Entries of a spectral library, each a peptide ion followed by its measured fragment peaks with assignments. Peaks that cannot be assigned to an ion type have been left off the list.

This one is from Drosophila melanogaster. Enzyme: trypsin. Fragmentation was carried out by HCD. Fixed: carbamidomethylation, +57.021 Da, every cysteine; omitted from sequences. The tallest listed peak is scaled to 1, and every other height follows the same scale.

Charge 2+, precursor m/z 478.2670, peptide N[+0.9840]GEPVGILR
654.4329(1.00) y6
458.3107(0.47) y4
173.0565(0.23) b2
102.0559(0.20) imm(E)
557.3798(0.19) y5
169.1343(0.19) int(PV-CO)
175.1197(0.16) y1
327.7201(0.16) y6++
302.0995(0.14) b3
288.2041(0.11) y2
145.0615(0.11) a2
197.1293(0.08) int(PV)
143.1186(0.08) int(GI-CO)
274.1050(0.07) a3
187.0721(0.04) int(GE)
284.0894(0.03) b3-H2O
171.1136(0.03) int(GI)
637.4093(0.02) y6-NH3
401.2895(0.02) y3
112.0881(0.02) imm(R-NH3)
158.0932(0.02) y1-NH3
Confidence: confident, 98%